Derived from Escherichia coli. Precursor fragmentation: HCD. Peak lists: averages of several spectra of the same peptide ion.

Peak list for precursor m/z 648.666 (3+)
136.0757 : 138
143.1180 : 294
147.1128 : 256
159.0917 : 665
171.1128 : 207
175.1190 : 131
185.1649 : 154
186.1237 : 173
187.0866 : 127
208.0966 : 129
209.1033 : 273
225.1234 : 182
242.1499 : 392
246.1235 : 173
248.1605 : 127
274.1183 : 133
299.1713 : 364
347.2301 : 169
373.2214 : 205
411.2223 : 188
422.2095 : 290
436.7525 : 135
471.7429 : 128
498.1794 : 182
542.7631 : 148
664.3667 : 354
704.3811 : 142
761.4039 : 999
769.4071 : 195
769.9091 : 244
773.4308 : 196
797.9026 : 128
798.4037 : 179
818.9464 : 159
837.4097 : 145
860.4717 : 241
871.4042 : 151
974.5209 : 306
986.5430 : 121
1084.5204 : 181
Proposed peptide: VKHPS(+79.97)EIVNVGDEITVK 90%
PTMs: phosphorylation on S5
Calculated monoisotopic mass: 1942.9765 Da
Share of listed intensity explained: 33%
Bonds covered: 7 of 16
Taxon: Escherichia coli
Order taken from the database: V1-I7, D12-I14, T15-V16
Explained peaks: 147.1128 is y(1) | 347.2301 is y(3) | 704.3811 is y(6) | 761.4039 is y(7) | 860.4717 is y(8) | 974.5209 is y(9) | 871.4042 is b(7) | 1084.5204 is b(9) | 542.7631 is b(9)^2 | 773.4308 is b(7)-H3PO4 | 436.7525 is b(8)-H3PO4^2 | 986.5430 is b(9)-H3PO4